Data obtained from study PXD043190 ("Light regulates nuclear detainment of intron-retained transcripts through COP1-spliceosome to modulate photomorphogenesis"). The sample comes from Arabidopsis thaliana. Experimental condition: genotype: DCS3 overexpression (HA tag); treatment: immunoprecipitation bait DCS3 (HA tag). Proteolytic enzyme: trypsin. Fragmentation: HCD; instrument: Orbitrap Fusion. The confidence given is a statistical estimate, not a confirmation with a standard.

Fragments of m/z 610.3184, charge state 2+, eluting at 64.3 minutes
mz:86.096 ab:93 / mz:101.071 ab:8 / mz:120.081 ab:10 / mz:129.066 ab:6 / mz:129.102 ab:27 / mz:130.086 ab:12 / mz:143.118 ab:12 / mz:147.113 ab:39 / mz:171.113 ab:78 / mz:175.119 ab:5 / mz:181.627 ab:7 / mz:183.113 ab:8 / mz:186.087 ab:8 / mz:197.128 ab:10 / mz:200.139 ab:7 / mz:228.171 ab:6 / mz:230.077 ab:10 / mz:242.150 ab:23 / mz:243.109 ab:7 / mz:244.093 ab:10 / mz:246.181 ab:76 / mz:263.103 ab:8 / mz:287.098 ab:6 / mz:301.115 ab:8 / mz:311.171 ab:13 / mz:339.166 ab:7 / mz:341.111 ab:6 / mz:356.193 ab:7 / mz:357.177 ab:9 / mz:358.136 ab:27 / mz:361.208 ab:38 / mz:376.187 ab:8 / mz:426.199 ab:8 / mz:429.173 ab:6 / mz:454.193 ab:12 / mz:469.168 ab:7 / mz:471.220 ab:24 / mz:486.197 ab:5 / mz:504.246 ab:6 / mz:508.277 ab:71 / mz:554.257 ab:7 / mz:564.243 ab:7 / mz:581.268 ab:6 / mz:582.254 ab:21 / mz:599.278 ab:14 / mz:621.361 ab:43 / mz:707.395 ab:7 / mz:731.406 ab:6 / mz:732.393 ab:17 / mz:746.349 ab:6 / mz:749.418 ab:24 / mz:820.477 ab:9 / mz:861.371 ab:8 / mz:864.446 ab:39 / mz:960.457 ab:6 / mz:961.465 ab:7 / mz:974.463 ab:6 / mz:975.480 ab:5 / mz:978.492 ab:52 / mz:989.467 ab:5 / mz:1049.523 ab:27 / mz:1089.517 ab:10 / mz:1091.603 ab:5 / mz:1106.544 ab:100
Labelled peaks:
147.11 → y1 +K
246.18 → y2 +V
361.21 → y3 +D
508.28 → y4 +F
621.36 → y5 +I
749.42 → y6 +Q
864.45 → y7 +D
978.49 → y8 +N
1049.52 → y9 +A
1106.54 → y10 +G
171.11 → b2 +IG
242.15 → b3 +A
356.19 → b4 +N
471.22 → b5 +D
599.28 → b6 +Q
974.46 → b9 +IFD
129.10 → y1-H2O
130.09 → y1-NH3
228.17 → y2-H2O
731.41 → y6-H2O
732.39 → y6-NH3
961.47 → y8-NH3
1089.52 → y10-NH3
339.17 → b4-NH3
454.19 → b5-NH3
581.27 → b6-H2O
582.25 → b6-NH3
143.12 → a2
129.07 → internal GA
186.09 → internal AN
230.08 → internal ND
243.11 → internal GAN
244.09 → internal DQ
263.10 → internal FD
301.12 → internal AND
357.18 → internal DQI
358.14 → internal NDQ
376.19 → internal IFD
429.17 → internal ANDQ
504.25 → internal DQIF
86.10 → L/I immonium
101.07 → Q immonium
120.08 → F immonium
Top candidate: IGANDQIFDVK [near certain]
Error: -1.8 ppm
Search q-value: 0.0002
Measured neutral mass: 1218.622 Da